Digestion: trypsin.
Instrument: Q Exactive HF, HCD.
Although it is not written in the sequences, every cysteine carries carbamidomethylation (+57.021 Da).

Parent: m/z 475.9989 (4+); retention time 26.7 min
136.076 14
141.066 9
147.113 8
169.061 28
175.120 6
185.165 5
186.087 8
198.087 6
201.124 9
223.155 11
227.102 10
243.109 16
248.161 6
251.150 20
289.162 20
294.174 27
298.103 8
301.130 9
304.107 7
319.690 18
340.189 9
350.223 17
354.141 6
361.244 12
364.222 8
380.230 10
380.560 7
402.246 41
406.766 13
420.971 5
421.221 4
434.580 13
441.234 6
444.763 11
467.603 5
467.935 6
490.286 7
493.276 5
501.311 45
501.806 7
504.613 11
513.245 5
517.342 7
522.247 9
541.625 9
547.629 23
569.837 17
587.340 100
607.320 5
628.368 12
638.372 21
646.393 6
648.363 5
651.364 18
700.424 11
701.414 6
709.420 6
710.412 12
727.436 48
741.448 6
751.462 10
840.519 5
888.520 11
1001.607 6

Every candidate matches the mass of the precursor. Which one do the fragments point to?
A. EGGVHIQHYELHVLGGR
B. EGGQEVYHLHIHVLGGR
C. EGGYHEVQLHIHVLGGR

B
Number of matched b and y ions: 8 for A, 15 for B and 10 for C.

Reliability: firm, 99%
Explained peaks:
m/z 501.311: y5
m/z 402.246: y4
m/z 169.061: b2-H2O
m/z 638.372: y6
m/z 289.162: y3
m/z 319.690: y6++
m/z 651.364: y11++
m/z 569.837: y10++
m/z 243.109: int(GGQ)
m/z 136.076: imm. Y
m/z 434.580: y11+++
m/z 888.520: y8
m/z 444.763: y8++
m/z 751.462: y7
m/z 380.230: y10+++
m/z 1001.607: y9
m/z 467.935: y12+++ isotope
m/z 175.120: y1
m/z 354.141: b4-H2O
m/z 467.603: y12+++
Likely co-fragmented peptide: KKLEEVIPELTK, charge 3, m/z 476.29; its peaks: y1 147.113, y2 248.161, y3 361.244, y4 490.286, y5 587.340, b5 628.368, y6 700.424, b6 727.436, b7 840.519